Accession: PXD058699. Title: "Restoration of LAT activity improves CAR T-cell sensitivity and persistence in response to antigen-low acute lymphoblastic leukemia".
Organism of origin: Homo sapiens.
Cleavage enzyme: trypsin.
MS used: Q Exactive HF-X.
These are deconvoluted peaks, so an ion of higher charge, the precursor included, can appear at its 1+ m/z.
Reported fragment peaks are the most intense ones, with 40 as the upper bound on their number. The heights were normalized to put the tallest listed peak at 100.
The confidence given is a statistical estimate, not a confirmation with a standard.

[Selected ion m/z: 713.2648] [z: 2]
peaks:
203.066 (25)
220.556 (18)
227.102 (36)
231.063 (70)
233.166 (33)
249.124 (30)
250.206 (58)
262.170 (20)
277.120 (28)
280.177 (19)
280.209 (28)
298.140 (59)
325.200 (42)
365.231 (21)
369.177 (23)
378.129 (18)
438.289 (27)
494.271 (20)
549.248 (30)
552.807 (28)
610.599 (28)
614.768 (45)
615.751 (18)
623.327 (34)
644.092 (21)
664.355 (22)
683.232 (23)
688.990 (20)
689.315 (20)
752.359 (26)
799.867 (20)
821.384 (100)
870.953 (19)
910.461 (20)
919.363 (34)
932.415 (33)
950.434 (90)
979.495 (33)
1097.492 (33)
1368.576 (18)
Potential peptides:
  DDFES[+79.9663]EEEDVK[+4.0251], probability 99%
Molecular formula: C55H77[2H]4N12O30P
Precursor error: -1.4 ppm
Share of listed intensity explained: 48%
Protein match: E3 ubiquitin-protein ligase RBBP6 (RBBP6, Q7Z6E9)
Residues: 1324-1334
Species: Homo sapiens
Order taken from the database: V10-K11
Peak identities: 203.066 [a2]; 231.063 [b2]; 249.124 [internal FE-CO]; 250.206 [y2]; 277.120 [internal FE]; 365.231 [y3]; 378.129 [b3]; 494.271 [y4]; 549.248 [y9-H3PO4^2]; 623.327 [y5]; 752.359 [y6]; 821.384 [y7-H3PO4]; 919.363 [y7]; 950.434 [y8-H3PO4]; 1097.492 [y9-H3PO4]